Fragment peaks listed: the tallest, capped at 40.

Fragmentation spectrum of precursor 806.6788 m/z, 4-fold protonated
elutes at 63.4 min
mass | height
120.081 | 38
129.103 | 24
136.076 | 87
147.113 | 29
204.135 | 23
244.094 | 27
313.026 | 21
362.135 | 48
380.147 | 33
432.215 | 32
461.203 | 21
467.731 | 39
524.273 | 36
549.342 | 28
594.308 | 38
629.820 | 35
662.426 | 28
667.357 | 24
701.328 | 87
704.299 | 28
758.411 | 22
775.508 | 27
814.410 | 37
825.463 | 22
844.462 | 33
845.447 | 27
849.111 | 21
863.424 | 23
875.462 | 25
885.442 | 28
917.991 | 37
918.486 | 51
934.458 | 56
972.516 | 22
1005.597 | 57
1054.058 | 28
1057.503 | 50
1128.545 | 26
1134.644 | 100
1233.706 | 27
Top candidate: HHPTGYLGALASALFTAYAVNSRPPLQWGK, 90%
Modifications: none
Molecular formula: C150H223N41O39
Error: +4.2 ppm
Matched intensity: 43%
Backbone bonds with an ion: 9 of 29
Source protein: ADP-ribosylhydrolase ARH1 (ADPRH, P54922)
Location: 164-193
Species: Homo sapiens
Precursor neutral mass: 3222.686 Da
Marked peaks: 147.113 [y1] | 204.135 [y2] | 825.463 [y7] | 758.411 [y13++] | 844.462 [y15++] | 917.991 [y16++] | 863.424 [b8] | 432.215 [b8++] | 934.458 [b9] | 467.731 [b9++] | 524.273 [b10++] | 129.103 [y1-H2O] | 594.308 [b12-H2O++] | 629.820 [b13-H2O++] | 120.081 [imm F] | 136.076 [imm Y] | 918.486 [y16++ isotope]

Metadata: The origin of the sample is Homo sapiens. The fragments were produced by HCD.